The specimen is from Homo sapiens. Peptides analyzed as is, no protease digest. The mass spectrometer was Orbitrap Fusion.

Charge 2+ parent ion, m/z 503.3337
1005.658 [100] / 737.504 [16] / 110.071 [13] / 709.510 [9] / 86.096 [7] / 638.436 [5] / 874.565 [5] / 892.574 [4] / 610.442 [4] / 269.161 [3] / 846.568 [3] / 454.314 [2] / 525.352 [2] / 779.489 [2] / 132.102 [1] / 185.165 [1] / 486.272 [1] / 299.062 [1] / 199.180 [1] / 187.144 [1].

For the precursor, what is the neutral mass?
1004.653 Da, calculated as (m/z − 1.00728) × 2.

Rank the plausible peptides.
LLARALVHL
Estimated probability: 99%

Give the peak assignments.
132.10 y1, 269.16 y2, 779.49 y7, 892.57 y8, 454.31 b4, 525.35 b5, 638.44 b6, 737.50 b7, 874.57 b8, 199.18 a2, 610.44 a6, 709.51 a7, 846.57 a8, 1005.66 precursor, 86.10 immonium L/I, 110.07 immonium H